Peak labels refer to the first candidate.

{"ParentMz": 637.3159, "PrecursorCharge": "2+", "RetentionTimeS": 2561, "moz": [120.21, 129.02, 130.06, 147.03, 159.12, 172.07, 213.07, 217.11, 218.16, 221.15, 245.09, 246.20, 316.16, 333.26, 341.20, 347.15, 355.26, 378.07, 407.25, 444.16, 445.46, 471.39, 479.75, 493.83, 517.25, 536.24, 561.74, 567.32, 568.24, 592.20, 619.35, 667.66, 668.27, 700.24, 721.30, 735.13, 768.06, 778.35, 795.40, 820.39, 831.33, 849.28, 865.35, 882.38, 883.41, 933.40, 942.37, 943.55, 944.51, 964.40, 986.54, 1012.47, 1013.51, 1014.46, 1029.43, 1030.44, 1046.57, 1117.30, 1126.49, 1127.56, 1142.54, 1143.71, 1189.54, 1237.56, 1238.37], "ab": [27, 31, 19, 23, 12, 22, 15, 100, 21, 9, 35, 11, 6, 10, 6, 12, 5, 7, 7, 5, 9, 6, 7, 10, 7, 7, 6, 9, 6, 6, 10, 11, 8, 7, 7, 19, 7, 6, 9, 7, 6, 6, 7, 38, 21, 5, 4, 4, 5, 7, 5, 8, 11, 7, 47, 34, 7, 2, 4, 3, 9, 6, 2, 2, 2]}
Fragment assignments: {"120.21": "imm(F)", "129.02": "y1-H2O", "147.03": "y1", "217.11": "a2", "245.09": "b2", "341.20": "y6++", "347.15": "y3", "567.32": "y5", "778.35": "y7-NH3", "795.40": "y7", "865.35": "y8-NH3", "882.38": "y8", "883.41": "y8 iso1", "1012.47": "y9-NH3", "1029.43": "y9", "1030.44": "y9 iso1", "1142.54": "y10", "1143.71": "y10 iso1"}
Peptide: MLFSNNGYTVK
Posterior probability: 99%
Chemical formula: C57H88N14O17S
Share of listed intensity explained: 54%
Bonds covered: 8 of 10
Stretches of unproven order: G7-Y8, T9-V10

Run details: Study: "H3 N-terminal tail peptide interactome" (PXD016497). The sample analysed here came from Xenopus laevis. Sample conditions: material: egg extract; extract: biotinylated H3.3 N-terminal tail peptide pull-down, streptavidin beads. The proteins had been digested by trypsin. Mass spectrometer Orbitrap Fusion, fragmentation HCD. Expect fragment mass errors of up to 0.5 m/z.